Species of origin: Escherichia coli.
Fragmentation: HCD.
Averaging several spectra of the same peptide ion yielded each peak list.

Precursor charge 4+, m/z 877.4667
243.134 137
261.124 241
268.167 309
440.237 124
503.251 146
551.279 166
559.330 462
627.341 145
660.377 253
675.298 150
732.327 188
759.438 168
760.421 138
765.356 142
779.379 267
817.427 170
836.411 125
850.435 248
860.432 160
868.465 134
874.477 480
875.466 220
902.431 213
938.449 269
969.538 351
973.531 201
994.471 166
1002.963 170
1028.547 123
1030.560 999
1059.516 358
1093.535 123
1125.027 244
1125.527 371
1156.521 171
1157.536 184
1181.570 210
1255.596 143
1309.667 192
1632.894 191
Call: TLQN(+0.98)GKLNVPENPIIPYIEGDGIGVDVTPAMLK
Reliability: 0.80
Also possible: TLQNGKLN(+0.98)VPENPIIPYIEGDGIGVDVTPAMLK (0.10)
Positional isomers that this scan does not fully resolve.
Protein: Isocitrate dehydrogenase [NADP] (icd, P08200) | Residues: 15-47 | Taxon: Escherichia coli
Interpreted peaks (top candidate): 1030.560 = y10+; 874.477 = y8+; 559.330 = y5+; 969.538 = b9+; 660.377 = y6+; 875.466 = y8+ isotope; 973.531 = y9+; 1309.667 = b12+; 1632.894 = b15+; 759.438 = y7+; 551.279 = int(PENPI); 675.298 = int(PYIEGD); 503.251 = int(PYIE); 760.421 = b14++